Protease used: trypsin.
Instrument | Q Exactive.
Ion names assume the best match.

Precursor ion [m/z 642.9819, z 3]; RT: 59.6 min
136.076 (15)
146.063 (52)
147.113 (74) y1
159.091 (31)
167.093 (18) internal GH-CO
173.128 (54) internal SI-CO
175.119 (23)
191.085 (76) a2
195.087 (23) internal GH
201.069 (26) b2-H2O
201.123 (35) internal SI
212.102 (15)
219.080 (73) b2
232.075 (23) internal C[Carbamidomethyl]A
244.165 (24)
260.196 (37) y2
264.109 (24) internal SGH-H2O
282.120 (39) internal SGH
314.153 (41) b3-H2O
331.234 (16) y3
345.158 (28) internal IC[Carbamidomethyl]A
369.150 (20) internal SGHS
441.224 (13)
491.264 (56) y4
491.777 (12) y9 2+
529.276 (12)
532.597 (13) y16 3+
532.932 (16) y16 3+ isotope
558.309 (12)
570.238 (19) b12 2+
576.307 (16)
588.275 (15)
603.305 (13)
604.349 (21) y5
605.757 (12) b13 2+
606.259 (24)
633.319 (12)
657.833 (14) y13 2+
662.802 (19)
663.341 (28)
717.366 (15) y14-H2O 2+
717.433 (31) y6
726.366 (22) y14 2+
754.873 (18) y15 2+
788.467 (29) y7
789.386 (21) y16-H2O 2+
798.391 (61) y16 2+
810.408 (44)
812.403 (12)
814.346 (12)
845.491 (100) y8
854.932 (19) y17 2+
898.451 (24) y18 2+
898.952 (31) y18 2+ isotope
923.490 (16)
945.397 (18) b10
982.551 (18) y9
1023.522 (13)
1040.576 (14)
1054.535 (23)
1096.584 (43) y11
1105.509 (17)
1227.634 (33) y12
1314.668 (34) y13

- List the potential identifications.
  1) MSISGHSMGGHGALIC[Carbamidomethyl]ALK (0.99)